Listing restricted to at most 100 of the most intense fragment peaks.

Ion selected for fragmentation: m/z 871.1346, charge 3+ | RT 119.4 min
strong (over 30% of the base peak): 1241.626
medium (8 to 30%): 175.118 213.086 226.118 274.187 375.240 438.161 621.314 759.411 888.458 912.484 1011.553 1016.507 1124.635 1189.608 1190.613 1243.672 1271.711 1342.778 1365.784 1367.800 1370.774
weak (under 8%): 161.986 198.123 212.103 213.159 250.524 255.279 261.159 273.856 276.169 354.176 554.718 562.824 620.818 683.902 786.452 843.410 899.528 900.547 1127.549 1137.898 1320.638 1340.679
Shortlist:
- SSGLPRNTVVLFVPQQEAWVVER | highly likely
PTMs: none
Formula: C118H187N33O34
Theoretical neutral mass: 2610.3918 Da
Mass error: -3.8 ppm
Matched intensity: 63%
Cleavages seen: 9 of 22
Protein: Stomatin-like protein 2, mitochondrial (STOML2, Q9UJZ1)
Residues: 29-51
Measured neutral mass: 2610.382 Da
Specificity: one end was not made by the enzyme
Order not shown by the fragments: S1-V9, P14-Q15, A18-E22
Marked peaks:
175.118 → y1
759.411 → y6
888.458 → y7
1016.507 → y8
1241.626 → y10
621.314 → y10^2+
1340.679 → y11
912.484 → b9
1011.553 → b10
1124.635 → b11
562.824 → b11^2+
1271.711 → b12
1370.774 → b13
1127.549 → y9-17
1342.778 → a13
198.123 → internal-PQ-28
213.159 → internal-VL
226.118 → internal-PQ
261.159 → internal-LF
354.176 → internal-PQQ

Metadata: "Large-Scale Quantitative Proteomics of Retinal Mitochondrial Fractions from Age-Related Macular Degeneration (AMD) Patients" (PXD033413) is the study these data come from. The sample was prepared from Homo sapiens. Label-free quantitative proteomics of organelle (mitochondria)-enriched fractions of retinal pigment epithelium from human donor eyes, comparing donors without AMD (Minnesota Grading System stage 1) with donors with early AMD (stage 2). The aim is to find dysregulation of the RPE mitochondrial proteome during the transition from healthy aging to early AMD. The sample: material: retinal pigment epithelium, organelle-enriched fraction; clinical group: no AMD (Minnesota Grading System stage 1). Protein digestion was performed with trypsin. The instrument was Orbitrap Fusion Lumos.